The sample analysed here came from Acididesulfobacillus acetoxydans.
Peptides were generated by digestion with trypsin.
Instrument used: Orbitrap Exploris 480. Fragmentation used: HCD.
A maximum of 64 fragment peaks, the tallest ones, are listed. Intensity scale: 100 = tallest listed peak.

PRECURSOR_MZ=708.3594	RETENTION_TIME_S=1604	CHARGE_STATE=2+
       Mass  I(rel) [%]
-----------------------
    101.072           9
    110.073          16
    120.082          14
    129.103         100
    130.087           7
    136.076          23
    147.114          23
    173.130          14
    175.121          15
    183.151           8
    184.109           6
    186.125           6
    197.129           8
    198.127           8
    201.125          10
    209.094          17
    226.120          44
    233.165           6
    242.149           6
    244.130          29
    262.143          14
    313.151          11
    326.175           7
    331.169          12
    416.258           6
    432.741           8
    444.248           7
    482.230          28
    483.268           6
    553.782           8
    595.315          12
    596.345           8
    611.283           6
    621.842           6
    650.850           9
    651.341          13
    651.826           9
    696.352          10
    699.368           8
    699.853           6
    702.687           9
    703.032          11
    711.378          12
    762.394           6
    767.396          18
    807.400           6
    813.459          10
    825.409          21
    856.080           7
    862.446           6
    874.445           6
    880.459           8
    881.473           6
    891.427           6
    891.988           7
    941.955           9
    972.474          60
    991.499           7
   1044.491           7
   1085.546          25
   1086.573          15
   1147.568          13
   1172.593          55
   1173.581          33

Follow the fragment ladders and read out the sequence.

Precursor: m/z 708.3594; charge: 2+; neutral mass: 1414.704 Da.

For the y series, read from the C-terminus and start from water plus a proton (19.018):
y1 147.114: +128.096 = K
y2 262.143: +115.029 = D
y4 482.230: +220.087 = possibly G + Y (order not shown)
y5 595.315: +113.085 = L/I
y6 696.352: +101.037 = T
y7 825.409: +129.057 = E
y8 972.474: +147.065 = F
y9 1085.546: +113.072 = L/I
y10 1172.593: +87.047 = S
Interval from the last y ion to the full peptide (MH+): 243.12 = possibly D + K, or G + W, or R + S (order not shown)

The b series is read from the N-terminus and starts from a proton (1.007):
b2 244.130: +243.123 = possibly D + K, or R + S (order not shown)
b3 331.169: +87.039 = S
b4 444.248: +113.079 = L/I
b ion 991.499: +547.251 = a gap (residues unknown)
From the last b ion to the whole peptide (MH+ - H2O): 406.20 = a gap (residues unknown)

Between the cleavages of b 991.499 and y 482.230, by the precursor mass: 57.01 = G
Between the cleavages of b 991.499 and y 262.143, by the precursor mass: 163.08 = Y

Sequence with mass gaps: [gap 243.123]SLFETLGYDK. Any L could be I.

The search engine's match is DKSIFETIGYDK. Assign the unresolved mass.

The gap of 243.123 is DK, calculated 243.122.
The peptide's calculated mass is 1414.698 Da.

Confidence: 99%
Peak labels: 147.114 is y(1) +K | 262.143 is y(2) +D | 482.230 is y(4) +GY | 595.315 is y(5) +I | 696.352 is y(6) +T | 825.409 is y(7) +E | 972.474 is y(8) +F | 1085.546 is y(9) +I | 1172.593 is y(10) +S | 650.850 is y(11)^2 +K | 244.130 is b(2) +DK | 331.169 is b(3) +S | 444.248 is b(4) +I | 991.499 is b(9) | 129.103 is y(1)-18 | 130.087 is y(1)-17 | 807.400 is y(7)-18 | 226.120 is b(2)-18 | 313.151 is b(3)-18 | 699.368 is precursor-18^2 | 699.853 is precursor-17^2 | 173.130 is int. SI-28 | 201.125 is int. SI | 120.082 is imm F | 136.076 is imm Y